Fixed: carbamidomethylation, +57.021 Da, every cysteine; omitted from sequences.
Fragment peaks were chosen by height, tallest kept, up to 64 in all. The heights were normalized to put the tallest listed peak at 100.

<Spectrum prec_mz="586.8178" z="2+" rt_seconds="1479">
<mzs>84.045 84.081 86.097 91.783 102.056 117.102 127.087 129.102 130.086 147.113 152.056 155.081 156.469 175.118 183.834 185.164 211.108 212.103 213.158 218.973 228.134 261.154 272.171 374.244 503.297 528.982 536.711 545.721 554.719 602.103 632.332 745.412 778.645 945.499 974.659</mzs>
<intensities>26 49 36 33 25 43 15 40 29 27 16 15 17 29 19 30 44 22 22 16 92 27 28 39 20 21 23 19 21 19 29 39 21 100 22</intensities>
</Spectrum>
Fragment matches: 84.045 -> imm E-H2O; 84.081 -> imm K-NH3; 86.097 -> imm L/I; 102.056 -> imm E; 129.102 -> y1-H2O+; 130.086 -> y1-NH3+; 147.113 -> y1+; 211.108 -> b2-NH3+; 228.134 -> b2+; 374.244 -> y3+; 503.297 -> y4+; 632.332 -> y5+; 745.412 -> y6+; 945.499 -> y8+
Top candidate: VQAELEEARK (high, 99%)
Mods: none
Elemental formula: C49H85N15O18
Theoretical neutral mass: 1171.6197 Da
Share of listed intensity explained: 56%
Bonds covered: 6 of 9
From protein: Lamin-B2 (Lmnb2, P21619)
Location: 102-111
Precursor neutral mass: 1171.621 Da
Order not shown by the fragments: V1-Q2, A3-E4, A8-R9

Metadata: organism=Mus musculus. Frozen retinas ground in liquid nitrogen, lysed in SDC buffer, reduced with TCEP, alkylated with chloroacetamide, digested with Lys-C and trypsin, desalted on C18; label-free DDA LC-MS/MS on Q Exactive, MaxQuant/MaxLFQ quantification. Recorded for this sample: material: retina; genotype: Pde6b rd10 homozygous; health: retinitis pigmentosa model; time: postnatal day 38; setting: dark rearing to postnatal day 28, then cyclic light rearing for 9 days; sex: female. Proteins were proteolysed with trypsin. Setup: Q Exactive, HCD.